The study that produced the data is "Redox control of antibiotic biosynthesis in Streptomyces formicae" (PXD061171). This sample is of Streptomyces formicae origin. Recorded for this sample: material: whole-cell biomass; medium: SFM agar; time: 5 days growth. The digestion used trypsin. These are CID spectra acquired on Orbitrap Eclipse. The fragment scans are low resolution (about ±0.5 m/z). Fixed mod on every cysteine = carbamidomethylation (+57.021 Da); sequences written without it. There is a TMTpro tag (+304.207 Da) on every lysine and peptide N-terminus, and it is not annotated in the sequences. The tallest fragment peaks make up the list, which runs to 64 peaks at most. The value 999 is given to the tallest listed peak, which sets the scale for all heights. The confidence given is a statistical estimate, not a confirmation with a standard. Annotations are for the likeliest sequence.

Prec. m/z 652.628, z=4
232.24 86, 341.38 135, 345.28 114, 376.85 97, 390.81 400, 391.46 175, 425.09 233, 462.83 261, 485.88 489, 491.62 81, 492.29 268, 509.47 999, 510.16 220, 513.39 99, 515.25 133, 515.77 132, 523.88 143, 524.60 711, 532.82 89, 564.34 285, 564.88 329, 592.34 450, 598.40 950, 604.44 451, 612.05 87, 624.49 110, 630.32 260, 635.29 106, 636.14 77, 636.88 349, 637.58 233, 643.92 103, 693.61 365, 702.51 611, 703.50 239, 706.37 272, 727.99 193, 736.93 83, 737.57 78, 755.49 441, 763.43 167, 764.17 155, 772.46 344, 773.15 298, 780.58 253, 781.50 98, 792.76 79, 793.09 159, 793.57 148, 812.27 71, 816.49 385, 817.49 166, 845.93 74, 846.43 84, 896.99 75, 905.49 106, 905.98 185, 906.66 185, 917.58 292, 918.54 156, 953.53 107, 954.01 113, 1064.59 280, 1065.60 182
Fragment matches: [(232.24, "y2"), (341.38, "b4++"), (345.28, "y3"), (390.81, "b5++"), (492.29, "y4"), (513.39, "b2"), (524.60, "b8++"), (532.82, "y9++"), (592.34, "b3-H2O"), (612.05, "y11++"), (636.88, "b11++"), (693.61, "b12++"), (702.51, "y6"), (703.50, "y6 13C"), (727.99, "b13-H2O++"), (736.93, "b13++"), (763.43, "b14-H2O++ or b5-NH3"), (772.46, "b14++"), (780.58, "b5"), (781.50, "b5 13C"), (816.49, "y7"), (817.49, "y7 13C"), (845.93, "b15++"), (896.99, "b16++"), (917.58, "y8"), (918.54, "y8 13C"), (954.01, "b17++"), (1064.59, "y9"), (1065.60, "y9 13C")]
Possible identities:
1. HAPAVPGLPGALSAFTNPIFLGR (90%)
PTMs: only the fixed ones
Calculated monoisotopic mass: 2606.4658 Da
Share of listed intensity explained: 45%
Bond coverage: 14 of 22
Source protein: Putative secreted protein (KY5_3505, A0A291QAL8)
Position in protein: 507-529
Observed mass: 2606.483 Da
Residues the ladder does not order: H1-A2, P3-A4, P6-L8, P9-A11, P18-I19, G22-R23